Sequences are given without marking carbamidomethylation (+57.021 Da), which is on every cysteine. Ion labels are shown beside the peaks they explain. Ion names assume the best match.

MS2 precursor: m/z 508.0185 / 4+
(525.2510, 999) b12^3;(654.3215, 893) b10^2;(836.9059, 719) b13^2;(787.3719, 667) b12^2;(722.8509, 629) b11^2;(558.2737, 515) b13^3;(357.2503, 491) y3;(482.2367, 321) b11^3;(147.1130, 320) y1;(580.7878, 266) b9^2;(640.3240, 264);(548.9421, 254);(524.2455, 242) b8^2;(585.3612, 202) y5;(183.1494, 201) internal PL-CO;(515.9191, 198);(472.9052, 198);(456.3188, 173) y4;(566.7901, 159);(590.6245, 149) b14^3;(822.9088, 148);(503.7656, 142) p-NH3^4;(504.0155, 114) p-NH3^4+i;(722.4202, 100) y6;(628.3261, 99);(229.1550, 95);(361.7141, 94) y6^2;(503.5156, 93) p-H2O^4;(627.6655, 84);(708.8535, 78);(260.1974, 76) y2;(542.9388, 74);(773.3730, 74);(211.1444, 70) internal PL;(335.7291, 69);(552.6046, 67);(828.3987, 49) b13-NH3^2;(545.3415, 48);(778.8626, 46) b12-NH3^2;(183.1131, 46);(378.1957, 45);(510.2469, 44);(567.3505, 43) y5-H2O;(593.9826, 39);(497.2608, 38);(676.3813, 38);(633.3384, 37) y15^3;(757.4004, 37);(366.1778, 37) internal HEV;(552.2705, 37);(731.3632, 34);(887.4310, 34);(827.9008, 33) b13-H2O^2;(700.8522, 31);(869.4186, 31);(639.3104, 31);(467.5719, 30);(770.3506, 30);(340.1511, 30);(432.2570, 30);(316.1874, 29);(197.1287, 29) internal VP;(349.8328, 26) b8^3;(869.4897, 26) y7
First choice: MTMRERNQIFHEVPLK
Confidence in the match: 0.99
Other candidates: nothing close
PTMs: none; Calculated monoisotopic mass: 2028.0397 Da; Mass error: +2.5 ppm; Share of listed intensity explained: 75%; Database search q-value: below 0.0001; Neutral mass: 2028.045 Da

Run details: The study covers Homo sapiens and Mus musculus. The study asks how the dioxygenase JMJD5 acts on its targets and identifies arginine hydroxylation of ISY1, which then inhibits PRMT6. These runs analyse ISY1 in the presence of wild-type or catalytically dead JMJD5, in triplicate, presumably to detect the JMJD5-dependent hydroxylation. Experimental condition: genotype: JMJD5 wild type. Proteolysis was carried out with trypsin. Fragment spectra were generated by HCD and measured on Orbitrap Fusion Lumos.